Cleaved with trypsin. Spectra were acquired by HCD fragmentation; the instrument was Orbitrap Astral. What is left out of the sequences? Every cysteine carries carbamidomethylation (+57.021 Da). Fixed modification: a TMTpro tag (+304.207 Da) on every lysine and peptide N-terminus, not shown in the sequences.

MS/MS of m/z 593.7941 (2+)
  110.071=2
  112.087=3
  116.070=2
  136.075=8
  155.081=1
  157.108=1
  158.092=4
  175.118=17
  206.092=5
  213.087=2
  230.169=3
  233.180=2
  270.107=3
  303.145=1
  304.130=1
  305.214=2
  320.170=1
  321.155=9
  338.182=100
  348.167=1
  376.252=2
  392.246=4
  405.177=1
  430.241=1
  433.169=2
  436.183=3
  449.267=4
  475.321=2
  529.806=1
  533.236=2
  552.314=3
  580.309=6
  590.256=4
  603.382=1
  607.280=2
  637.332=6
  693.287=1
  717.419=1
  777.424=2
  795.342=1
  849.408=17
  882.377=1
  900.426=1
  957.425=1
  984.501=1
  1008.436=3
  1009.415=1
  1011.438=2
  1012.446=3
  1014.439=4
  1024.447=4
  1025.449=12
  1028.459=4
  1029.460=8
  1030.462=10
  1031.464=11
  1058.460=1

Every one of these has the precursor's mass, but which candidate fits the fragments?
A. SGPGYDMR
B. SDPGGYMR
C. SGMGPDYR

C. For the b and y ions, the match counts are 4 for A, 3 for B and 9 for C.

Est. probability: 0.99
Peak assignments: 175.118 -> y1, 338.182 -> y2, 607.280 -> y5, 795.342 -> y7, 392.246 -> b1, 449.267 -> b2, 580.309 -> b3, 637.332 -> b4, 849.408 -> b6, 157.108 -> y1-H2O, 158.092 -> y1-NH3, 320.170 -> y2-H2O, 321.155 -> y2-NH3, 436.183 -> y3-NH3, 533.236 -> y4-NH3, 590.256 -> y5-NH3, 552.314 -> a3, 155.081 -> internal GP, 213.087 -> internal PD, 270.107 -> internal GPD, 433.169 -> internal GPDY, 112.087 -> imm(R-NH3), 136.075 -> imm(Y), 305.214 -> intact tag